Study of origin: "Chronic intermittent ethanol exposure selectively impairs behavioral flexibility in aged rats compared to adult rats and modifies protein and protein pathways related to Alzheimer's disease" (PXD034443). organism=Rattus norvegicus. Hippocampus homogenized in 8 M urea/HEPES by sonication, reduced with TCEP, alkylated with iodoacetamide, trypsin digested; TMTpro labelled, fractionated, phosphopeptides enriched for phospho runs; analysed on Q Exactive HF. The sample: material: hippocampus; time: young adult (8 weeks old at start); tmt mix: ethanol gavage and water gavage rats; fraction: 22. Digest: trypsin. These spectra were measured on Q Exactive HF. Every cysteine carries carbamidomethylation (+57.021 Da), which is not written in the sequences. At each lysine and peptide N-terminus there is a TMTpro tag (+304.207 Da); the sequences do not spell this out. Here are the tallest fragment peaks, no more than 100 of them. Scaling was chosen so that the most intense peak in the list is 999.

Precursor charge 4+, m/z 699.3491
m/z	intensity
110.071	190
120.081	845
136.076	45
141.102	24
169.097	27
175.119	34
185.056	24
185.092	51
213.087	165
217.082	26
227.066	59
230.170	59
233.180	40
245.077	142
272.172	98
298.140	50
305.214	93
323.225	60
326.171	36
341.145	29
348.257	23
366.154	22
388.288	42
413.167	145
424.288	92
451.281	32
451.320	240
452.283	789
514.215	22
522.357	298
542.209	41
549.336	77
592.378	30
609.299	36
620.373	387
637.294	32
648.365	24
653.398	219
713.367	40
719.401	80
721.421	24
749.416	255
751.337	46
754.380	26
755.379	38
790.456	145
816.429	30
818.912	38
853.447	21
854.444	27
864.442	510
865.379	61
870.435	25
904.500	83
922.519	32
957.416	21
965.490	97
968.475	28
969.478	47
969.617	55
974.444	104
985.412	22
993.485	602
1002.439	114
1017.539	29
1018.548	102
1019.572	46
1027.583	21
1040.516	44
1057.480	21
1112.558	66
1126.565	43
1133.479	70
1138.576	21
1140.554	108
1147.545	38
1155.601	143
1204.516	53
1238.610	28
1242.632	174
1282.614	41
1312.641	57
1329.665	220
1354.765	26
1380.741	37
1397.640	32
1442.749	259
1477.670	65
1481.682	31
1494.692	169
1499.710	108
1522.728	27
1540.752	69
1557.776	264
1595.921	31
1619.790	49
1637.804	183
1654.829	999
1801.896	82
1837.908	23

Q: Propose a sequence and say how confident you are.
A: FPAEDEFPDLSSHNNHMAK 99%

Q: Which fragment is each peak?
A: 451.320 [y1], 522.357 [y2], 653.398 [y3], 790.456 [y4], 904.500 [y5], 1018.548 [y6], 1155.601 [y7], 1242.632 [y8], 1329.665 [y9], 1442.749 [y10], 1557.776 [y11], 1654.829 [y12], 1801.896 [y13], 452.283 [b1], 549.336 [b2], 620.373 [b3], 749.416 [b4], 864.442 [b5], 993.485 [b6], 1140.554 [b7], 1138.576 [y7-NH3], 1312.641 [y9-NH3], 713.367 [y10-NH3(2+)], 1540.752 [y11-NH3], 1637.804 [y12-NH3], 818.912 [y12-H2O(2+)], 424.288 [a1], 592.378 [a3], 721.421 [a4], 965.490 [a6], 1112.558 [a7], 141.102 [internal PA-CO], 169.097 [internal PA], 185.092 [internal PD-CO], 213.087 [internal PD], 217.082 [internal ED-CO], 227.066 [internal ED-H2O], 245.077 [internal ED], 298.140 [internal PAE], 326.171 [internal PDL], 366.154 [internal HNN], 413.167 [internal PAED], 542.209 [internal PAEDE], 637.294 [internal PDLSSH], 110.071 [immonium H], 120.081 [immonium F], 305.214 [tag ion]

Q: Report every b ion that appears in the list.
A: b1, b2, b3, b4, b5, b6 and b7.

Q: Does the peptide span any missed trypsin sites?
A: No.